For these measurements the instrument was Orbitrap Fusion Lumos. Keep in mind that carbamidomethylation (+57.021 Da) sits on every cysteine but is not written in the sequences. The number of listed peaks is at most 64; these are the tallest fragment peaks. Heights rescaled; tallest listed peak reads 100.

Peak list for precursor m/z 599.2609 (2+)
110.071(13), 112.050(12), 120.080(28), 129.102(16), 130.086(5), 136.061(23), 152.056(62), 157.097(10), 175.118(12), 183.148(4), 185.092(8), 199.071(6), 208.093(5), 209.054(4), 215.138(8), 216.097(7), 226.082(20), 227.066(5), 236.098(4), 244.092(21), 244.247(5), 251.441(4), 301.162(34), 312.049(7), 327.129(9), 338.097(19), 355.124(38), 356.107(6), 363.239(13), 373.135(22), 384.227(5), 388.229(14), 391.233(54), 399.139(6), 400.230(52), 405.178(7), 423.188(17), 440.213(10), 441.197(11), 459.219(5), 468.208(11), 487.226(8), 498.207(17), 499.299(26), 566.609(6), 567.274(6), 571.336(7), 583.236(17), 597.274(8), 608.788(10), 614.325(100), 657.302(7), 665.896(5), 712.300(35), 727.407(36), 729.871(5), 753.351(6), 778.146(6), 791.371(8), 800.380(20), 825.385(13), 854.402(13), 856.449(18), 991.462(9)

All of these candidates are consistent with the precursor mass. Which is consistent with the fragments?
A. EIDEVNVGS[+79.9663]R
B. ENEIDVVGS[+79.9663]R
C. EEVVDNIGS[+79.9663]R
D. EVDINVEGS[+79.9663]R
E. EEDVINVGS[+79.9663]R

B, which is ENEIDVVGS[+79.9663]R. Looking at matched b and y ions, we get 3 for A, 8 for B, 2 for C, 3 for D and 3 for E.

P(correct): 0.99
Fragment assignments:
y1 +R	175.118
y3 +GS[+79.9663]	399.139
y4 +V	498.207
y5 +V	597.274
y6 +D	712.300
y7 +I	825.385
b2 +EN	244.092
b3 +E	373.135
y3-H3PO4	301.162
y4-H3PO4	400.230
y5-H3PO4	499.299
y6-H3PO4	614.325
y7-H3PO4	727.407
y8-H3PO4	856.449
b2-H2O	226.082
b2-NH3	227.066
b3-H2O	355.124
b3-NH3	356.107
b4-H2O	468.208
b5-H2O	583.236
a2	216.097
int VG-CO	129.102
int VG	157.097